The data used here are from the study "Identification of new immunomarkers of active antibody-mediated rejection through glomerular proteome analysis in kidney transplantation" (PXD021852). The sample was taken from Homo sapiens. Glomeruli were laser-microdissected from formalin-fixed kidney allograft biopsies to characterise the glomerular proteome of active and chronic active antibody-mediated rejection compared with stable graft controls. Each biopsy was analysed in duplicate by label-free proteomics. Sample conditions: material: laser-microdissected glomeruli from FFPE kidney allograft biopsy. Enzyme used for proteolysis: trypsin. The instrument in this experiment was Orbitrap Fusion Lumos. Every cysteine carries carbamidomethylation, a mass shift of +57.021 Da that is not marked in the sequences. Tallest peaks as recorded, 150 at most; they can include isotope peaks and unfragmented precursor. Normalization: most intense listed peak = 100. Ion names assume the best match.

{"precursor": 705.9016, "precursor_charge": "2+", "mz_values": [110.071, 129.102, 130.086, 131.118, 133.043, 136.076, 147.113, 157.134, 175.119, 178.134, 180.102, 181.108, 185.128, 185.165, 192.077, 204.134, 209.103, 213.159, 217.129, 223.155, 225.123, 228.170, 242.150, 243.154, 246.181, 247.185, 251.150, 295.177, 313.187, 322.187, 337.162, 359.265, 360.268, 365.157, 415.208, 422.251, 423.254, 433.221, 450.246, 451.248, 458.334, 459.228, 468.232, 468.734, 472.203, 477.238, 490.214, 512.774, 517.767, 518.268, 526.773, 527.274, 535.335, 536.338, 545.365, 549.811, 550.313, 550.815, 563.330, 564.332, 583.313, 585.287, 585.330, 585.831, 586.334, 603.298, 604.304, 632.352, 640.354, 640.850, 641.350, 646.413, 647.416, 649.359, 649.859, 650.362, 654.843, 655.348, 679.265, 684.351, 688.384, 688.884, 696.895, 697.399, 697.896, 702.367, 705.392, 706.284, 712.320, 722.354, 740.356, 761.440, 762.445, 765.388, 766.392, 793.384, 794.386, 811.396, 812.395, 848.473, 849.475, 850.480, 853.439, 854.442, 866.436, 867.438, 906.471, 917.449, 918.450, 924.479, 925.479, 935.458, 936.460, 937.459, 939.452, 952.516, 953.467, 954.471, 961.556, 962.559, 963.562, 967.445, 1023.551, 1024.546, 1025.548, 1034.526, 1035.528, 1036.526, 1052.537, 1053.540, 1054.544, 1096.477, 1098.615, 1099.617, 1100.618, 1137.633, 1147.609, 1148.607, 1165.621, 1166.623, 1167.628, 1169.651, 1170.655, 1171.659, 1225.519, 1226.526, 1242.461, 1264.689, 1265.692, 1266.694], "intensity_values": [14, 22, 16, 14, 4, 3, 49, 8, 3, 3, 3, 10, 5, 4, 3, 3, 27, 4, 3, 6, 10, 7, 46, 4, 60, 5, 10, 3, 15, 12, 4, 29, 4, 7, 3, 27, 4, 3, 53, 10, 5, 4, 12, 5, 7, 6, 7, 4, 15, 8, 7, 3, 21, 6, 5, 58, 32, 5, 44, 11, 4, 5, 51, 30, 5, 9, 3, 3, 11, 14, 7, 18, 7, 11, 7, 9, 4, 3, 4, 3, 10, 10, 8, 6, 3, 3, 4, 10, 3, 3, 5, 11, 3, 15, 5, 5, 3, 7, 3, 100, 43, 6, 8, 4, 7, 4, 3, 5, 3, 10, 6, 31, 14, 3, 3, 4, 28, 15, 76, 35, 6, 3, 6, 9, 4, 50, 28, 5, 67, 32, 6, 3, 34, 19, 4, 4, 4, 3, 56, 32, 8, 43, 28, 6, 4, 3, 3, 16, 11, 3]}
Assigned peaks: y1 at 147.113; y2 at 246.181; y3 at 359.265; y4 at 458.334; y5 at 545.365; y6 at 646.413; y7 at 761.440; y8 at 848.473; y9 at 961.556; y10 at 1098.615; y10++ at 549.811; y11 at 1169.651; y11++ at 585.330; y12++ at 649.359; b2 at 242.150; b3 at 313.187; b4 at 450.246; b5 at 563.330; b7 at 765.388; b8 at 866.436; b9 at 953.467; b9++ at 477.238; b10 at 1052.537; b10++ at 526.773; b11 at 1165.621; b11++ at 583.313; b12 at 1264.689; y1-H2O at 129.102; y1-NH3 at 130.086; y2-H2O at 228.170; y12-H2O++ at 640.354; y12-NH3++ at 640.850; b2-NH3 at 225.123; b3-H2O at 295.177; b4-NH3 at 433.221; b6-H2O at 632.352; b9-H2O at 935.458; b9-H2O++ at 468.232; b10-H2O at 1034.526; b10-H2O++ at 517.767; b11-H2O at 1147.609; a4 at 422.251; a5 at 535.335; a9 at 925.479; a10 at 1024.546; a11 at 1137.633; precursor-H2O++ at 696.895; internal-AH-CO at 181.108; internal-VI-CO at 185.165; internal-AH at 209.103; internal-VI at 213.159; internal-HI-CO at 223.155; internal-HI at 251.150; internal-AHI at 322.187; internal-QAH at 337.162; Imm-H at 110.071; b2 isotope at 243.154; y2 isotope at 247.185; y3 isotope at 360.268; a4 isotope at 423.254; b4 isotope at 451.248; b9-H2O++ isotope at 468.734; b10-H2O++ isotope at 518.268; b10++ isotope at 527.274; a5 isotope at 536.338; y10++ isotope at 550.313; y10++ 2nd isotope at 550.815; b5 isotope at 564.332; y11++ isotope at 585.831; y11++ 2nd isotope at 586.334; y12-NH3++ isotope at 641.350; y6 isotope at 647.416; y12++ isotope at 649.859; y12++ 2nd isotope at 650.362; precursor-H2O++ isotope at 697.399; precursor-H2O++ 2nd isotope at 697.896; y7 isotope at 762.445; b7 isotope at 766.392; y8 isotope at 849.475; y8 2nd isotope at 850.480; b8 isotope at 867.438; b9-H2O isotope at 936.460; b9-H2O 2nd isotope at 937.459; b9 isotope at 954.471; y9 isotope at 962.559; y9 2nd isotope at 963.562; a10 isotope at 1025.548; b10-H2O isotope at 1035.528; b10-H2O 2nd isotope at 1036.526; b10 isotope at 1053.540; b10 2nd isotope at 1054.544; y10 isotope at 1099.617; y10 2nd isotope at 1100.618; b11-H2O isotope at 1148.607; b11 isotope at 1166.623; b11 2nd isotope at 1167.628; y11 isotope at 1170.655; y11 2nd isotope at 1171.659; b12 isotope at 1265.692; b12 2nd isotope at 1266.694
Rank 1: LQAHISDTSVIVK (very strong, 99%)
Calculated mass: 1409.7878 Da
Matched intensity: 88%
Backbone bonds with an ion: 12 of 12
Protein match: Keratin, type II cuticular Hb5 (KRT85, P78386)
Position in protein: 267-279
Organism: Homo sapiens
Measured neutral mass: 1409.789 Da
Specificity: one end was not made by the enzyme